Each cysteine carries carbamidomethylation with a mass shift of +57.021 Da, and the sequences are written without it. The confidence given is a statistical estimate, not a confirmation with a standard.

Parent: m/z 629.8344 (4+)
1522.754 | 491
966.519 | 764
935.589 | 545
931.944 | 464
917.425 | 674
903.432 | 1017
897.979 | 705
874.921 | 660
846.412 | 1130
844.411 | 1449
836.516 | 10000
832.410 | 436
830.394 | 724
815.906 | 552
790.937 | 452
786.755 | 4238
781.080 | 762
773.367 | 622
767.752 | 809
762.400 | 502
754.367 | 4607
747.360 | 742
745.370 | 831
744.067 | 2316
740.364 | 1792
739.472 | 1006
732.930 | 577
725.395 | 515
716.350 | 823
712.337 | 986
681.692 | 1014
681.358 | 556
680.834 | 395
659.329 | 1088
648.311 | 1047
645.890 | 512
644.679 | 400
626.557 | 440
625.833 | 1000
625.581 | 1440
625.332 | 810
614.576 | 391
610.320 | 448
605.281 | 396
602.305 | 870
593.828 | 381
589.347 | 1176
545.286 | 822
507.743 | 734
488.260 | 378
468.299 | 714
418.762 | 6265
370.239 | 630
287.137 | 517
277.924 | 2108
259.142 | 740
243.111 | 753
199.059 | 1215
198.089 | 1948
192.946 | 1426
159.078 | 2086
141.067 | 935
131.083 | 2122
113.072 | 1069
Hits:
#1 GTGAGLQHSQDSSLNQVPPNKKPR (prob. 0.90)
Modifications: none
Intensity explained: 55%
Cleavages seen: 11 of 23
From protein: Cyclin-dependent kinase 19 (CDK19, Q9BWU1)
Protein positions: 418-441
Organism: Homo sapiens
Neutral mass: 2515.308 Da
Residues whose order the peaks leave open: G1-T2, G5-Q7, S9-D11, N15-Q16, P19-R24
Fragment assignments: 131.083 -> a2; 141.067 -> b2-H2O; 159.078 -> b2; 198.089 -> b3-H2O; 243.111 -> internal NQ; 259.142 -> a4; 287.137 -> b4; 370.239 -> y6²⁺; 418.762 -> y7²⁺; 468.299 -> y8²⁺; 589.347 -> y10²⁺; 625.332 -> prec-H2O⁴⁺; 625.581 -> prec-NH3⁴⁺; 625.833 -> prec-NH3⁴⁺+i; 644.679 -> y17³⁺; 645.890 -> y11²⁺; 732.930 -> y13²⁺; 739.472 -> y6; 744.067 -> y20³⁺; 767.752 -> y21³⁺; 786.755 -> y22³⁺; 836.516 -> y7; 897.979 -> y16²⁺; 935.589 -> y8; 966.519 -> y17²⁺

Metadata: The biological source of the sample is Homo sapiens. Fragment ions were generated by HCD.